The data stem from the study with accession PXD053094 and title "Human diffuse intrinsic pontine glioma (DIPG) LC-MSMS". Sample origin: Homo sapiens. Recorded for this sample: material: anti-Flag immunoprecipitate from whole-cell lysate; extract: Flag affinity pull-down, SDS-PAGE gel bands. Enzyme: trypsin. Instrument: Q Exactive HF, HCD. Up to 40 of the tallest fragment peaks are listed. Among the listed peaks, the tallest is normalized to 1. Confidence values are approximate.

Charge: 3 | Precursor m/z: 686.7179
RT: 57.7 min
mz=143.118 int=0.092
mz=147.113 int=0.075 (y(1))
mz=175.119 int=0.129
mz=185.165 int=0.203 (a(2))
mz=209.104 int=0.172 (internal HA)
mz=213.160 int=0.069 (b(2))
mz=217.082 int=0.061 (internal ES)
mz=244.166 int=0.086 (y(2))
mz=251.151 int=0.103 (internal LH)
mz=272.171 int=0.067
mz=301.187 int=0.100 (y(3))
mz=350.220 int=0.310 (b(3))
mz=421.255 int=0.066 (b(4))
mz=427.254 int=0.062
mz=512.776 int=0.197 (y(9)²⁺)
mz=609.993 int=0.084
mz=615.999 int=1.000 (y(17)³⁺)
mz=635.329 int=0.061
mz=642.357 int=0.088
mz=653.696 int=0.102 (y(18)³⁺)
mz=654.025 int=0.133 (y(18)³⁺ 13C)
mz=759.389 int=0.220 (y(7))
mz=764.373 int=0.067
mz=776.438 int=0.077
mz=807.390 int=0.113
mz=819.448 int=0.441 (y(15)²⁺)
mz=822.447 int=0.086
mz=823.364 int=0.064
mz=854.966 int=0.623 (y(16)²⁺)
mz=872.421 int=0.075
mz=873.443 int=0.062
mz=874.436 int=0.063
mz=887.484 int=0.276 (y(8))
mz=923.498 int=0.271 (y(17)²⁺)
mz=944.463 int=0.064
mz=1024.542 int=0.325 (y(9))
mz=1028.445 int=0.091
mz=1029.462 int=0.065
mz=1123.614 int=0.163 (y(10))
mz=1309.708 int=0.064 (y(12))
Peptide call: VLHASLQSVVHKEESLGPK (99%)
Theoretical neutral mass: 2057.1269 Da | Cleavages seen: 12 of 18 | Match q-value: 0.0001 | Taxon: Homo sapiens